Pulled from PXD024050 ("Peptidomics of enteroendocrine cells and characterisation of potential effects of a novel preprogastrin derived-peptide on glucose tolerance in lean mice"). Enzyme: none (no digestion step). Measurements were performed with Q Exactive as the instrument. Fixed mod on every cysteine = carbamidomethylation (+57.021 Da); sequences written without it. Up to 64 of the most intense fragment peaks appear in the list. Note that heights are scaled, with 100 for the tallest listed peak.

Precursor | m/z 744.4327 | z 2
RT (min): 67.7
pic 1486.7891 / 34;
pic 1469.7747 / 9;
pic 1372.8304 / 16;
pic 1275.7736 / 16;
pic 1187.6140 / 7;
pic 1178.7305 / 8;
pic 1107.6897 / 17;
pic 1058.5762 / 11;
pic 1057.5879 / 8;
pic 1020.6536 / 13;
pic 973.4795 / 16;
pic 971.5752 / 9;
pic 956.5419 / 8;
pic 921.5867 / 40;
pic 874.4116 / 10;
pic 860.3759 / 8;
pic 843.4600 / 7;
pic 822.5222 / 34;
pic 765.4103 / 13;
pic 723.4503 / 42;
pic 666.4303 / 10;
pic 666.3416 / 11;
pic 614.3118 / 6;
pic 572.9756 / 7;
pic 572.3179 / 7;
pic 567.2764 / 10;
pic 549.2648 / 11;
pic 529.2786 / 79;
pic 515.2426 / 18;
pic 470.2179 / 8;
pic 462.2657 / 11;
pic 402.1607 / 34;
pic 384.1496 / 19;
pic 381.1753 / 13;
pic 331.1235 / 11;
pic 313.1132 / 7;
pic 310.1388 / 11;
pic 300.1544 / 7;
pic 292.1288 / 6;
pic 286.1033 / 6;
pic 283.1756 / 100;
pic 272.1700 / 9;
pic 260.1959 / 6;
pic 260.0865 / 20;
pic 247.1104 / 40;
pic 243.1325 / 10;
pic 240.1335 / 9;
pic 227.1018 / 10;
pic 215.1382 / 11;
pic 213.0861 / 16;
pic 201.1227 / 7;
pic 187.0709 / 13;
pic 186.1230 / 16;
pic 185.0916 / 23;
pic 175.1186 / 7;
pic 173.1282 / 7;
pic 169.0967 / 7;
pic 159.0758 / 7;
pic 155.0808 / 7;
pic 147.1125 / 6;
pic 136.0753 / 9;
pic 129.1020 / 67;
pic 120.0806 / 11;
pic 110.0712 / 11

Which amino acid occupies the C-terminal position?
R (arginine).

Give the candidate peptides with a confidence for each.
DPPASVVVGPVVVPR (confidence 0.99)

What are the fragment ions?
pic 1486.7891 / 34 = unassigned;
pic 1469.7747 / 9 = unassigned;
pic 1372.8304 / 16 = y(14);
pic 1275.7736 / 16 = y(13);
pic 1187.6140 / 7 = unassigned;
pic 1178.7305 / 8 = y(12);
pic 1107.6897 / 17 = y(11);
pic 1058.5762 / 11 = unassigned;
pic 1057.5879 / 8 = unassigned;
pic 1020.6536 / 13 = y(10);
pic 973.4795 / 16 = unassigned;
pic 971.5752 / 9 = unassigned;
pic 956.5419 / 8 = unassigned;
pic 921.5867 / 40 = y(9);
pic 874.4116 / 10 = unassigned;
pic 860.3759 / 8 = unassigned;
pic 843.4600 / 7 = unassigned;
pic 822.5222 / 34 = y(8);
pic 765.4103 / 13 = b(8);
pic 723.4503 / 42 = y(7);
pic 666.4303 / 10 = y(6);
pic 666.3416 / 11 = b(7);
pic 614.3118 / 6 = unassigned;
pic 572.9756 / 7 = unassigned;
pic 572.3179 / 7 = unassigned;
pic 567.2764 / 10 = b(6);
pic 549.2648 / 11 = b(6)-H2O;
pic 529.2786 / 79 = unassigned;
pic 515.2426 / 18 = unassigned;
pic 470.2179 / 8 = unassigned;
pic 462.2657 / 11 = unassigned;
pic 402.1607 / 34 = unassigned;
pic 384.1496 / 19 = unassigned;
pic 381.1753 / 13 = b(4);
pic 331.1235 / 11 = unassigned;
pic 313.1132 / 7 = unassigned;
pic 310.1388 / 11 = b(3);
pic 300.1544 / 7 = unassigned;
pic 292.1288 / 6 = b(3)-H2O;
pic 286.1033 / 6 = unassigned;
pic 283.1756 / 100 = unassigned;
pic 272.1700 / 9 = y(2);
pic 260.1959 / 6 = unassigned;
pic 260.0865 / 20 = unassigned;
pic 247.1104 / 40 = unassigned;
pic 243.1325 / 10 = unassigned;
pic 240.1335 / 9 = unassigned;
pic 227.1018 / 10 = unassigned;
pic 215.1382 / 11 = unassigned;
pic 213.0861 / 16 = b(2);
pic 201.1227 / 7 = unassigned;
pic 187.0709 / 13 = unassigned;
pic 186.1230 / 16 = unassigned;
pic 185.0916 / 23 = a(2);
pic 175.1186 / 7 = y(1);
pic 173.1282 / 7 = unassigned;
pic 169.0967 / 7 = unassigned;
pic 159.0758 / 7 = unassigned;
pic 155.0808 / 7 = unassigned;
pic 147.1125 / 6 = unassigned;
pic 136.0753 / 9 = unassigned;
pic 129.1020 / 67 = unassigned;
pic 120.0806 / 11 = unassigned;
pic 110.0712 / 11 = unassigned
Probably mixed in: SGDAAIVDMVPGKPM, 2+, precursor 744.37. Ions: 247.1104: y(2), 260.0865: b(3), 331.1235: b(4), 402.1607: b(5), 515.2426: b(6), 529.2786: y(5), 614.3118: b(7), 860.3759: b(9), 874.4116: y(8), 973.4795: y(9)